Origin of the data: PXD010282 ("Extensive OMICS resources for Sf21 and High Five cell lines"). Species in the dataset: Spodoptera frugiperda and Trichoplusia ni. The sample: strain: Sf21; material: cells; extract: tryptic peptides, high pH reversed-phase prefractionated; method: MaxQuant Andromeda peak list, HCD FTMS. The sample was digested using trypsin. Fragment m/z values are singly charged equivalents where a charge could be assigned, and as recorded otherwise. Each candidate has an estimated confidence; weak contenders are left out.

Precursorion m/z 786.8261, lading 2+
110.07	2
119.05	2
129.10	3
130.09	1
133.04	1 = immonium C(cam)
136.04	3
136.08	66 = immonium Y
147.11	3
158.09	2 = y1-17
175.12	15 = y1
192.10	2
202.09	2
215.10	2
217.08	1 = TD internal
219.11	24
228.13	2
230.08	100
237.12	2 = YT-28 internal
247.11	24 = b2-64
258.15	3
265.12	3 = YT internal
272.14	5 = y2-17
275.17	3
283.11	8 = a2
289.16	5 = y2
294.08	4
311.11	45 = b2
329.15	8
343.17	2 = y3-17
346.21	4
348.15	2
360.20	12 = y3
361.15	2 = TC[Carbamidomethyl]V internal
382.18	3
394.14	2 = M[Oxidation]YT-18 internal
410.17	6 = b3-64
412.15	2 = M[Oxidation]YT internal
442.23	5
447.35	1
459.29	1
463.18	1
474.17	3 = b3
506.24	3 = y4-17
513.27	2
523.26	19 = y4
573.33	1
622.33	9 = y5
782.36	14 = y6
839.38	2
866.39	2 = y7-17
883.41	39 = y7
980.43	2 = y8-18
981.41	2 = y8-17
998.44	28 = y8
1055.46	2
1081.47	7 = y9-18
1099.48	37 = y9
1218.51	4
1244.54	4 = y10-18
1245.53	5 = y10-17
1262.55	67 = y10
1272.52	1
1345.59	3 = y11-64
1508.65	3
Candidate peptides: {"YM[Oxidation]YTDTC[Carbamidomethyl]VYANR": "99%"}
Modified residues: oxidation on M2 and carbamidomethylation on C7 | Chemical formula: C67H97N17O23S2 | Monoisotopic mass: 1571.6385 Da | Precursor mass error: -0.5 ppm | Matched intensity: 69% | Cleavages seen: 10 of 11